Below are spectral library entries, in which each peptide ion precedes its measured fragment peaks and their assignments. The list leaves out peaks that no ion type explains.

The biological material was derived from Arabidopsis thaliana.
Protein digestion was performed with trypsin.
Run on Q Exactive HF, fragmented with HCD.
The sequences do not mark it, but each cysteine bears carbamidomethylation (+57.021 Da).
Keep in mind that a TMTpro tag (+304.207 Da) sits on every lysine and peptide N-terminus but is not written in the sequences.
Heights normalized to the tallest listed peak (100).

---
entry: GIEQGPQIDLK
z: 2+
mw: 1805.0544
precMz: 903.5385
mz_values: [564.404, 451.320, 604.363, 732.421, 362.236, 789.443, 679.431, 1242.665, 475.320, 1074.648, 1014.556, 1017.626, 305.214, 447.325, 792.516, 1127.640, 704.428, 1185.681, 1355.744, 576.368, 986.562, 283.140, 1331.751, 895.020, 1099.646, 454.230, 1225.642]
intensity_values: [100, 90, 80, 73, 67, 66, 63, 55, 54, 44, 42, 41, 37, 33, 26, 23, 23, 18, 17, 14, 13, 12, 12, 11, 10, 9, 9]
assignment: ["y2+", "y1+", "b3+", "b4+", "b1+", "b5+", "y3+", "b9+", "b2+", "y7+", "b7+", "y6+", "intact tag", "a2+", "y4+", "b8+", "a4+", "y8-NH3+", "b10+", "a3+", "a7+", "int QGP", "y9+", "parent-NH3++", "a8+", "int PQID", "b9-NH3+"]
Confidence: very high

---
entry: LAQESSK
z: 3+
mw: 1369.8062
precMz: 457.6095
mz_values: [418.298, 451.320, 489.336, 305.214, 102.056, 538.353, 617.394, 101.072, 390.304, 625.384, 461.341, 754.423, 746.438]
intensity_values: [100, 86, 72, 51, 31, 30, 26, 24, 23, 18, 6, 4, 4]
assignment: ["b1+", "y1+", "b2+", "intact tag", "imm. E", "y2+", "b3+", "imm. Q", "a1+", "y3+", "a2+", "y4+", "b4+"]
Confidence: very high

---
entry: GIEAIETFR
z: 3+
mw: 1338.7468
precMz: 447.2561
mz_values: [120.081, 362.236, 604.363, 552.278, 305.214, 475.320, 175.119, 102.056, 423.235, 675.401, 158.092, 534.267, 249.124, 665.362, 736.399, 305.161, 576.368, 322.188]
intensity_values: [100, 67, 44, 39, 38, 32, 30, 28, 24, 23, 13, 11, 11, 10, 8, 8, 7, 7]
assignment: ["imm. F", "b1+", "b3+", "y4+", "intact tag", "b2+", "y1+", "imm. E", "y3+", "b4+", "y1-NH3+", "y4-H2O+", "int TF", "y5+", "y6+", "y2-NH3+", "a3+", "y2+"]
Confidence: very high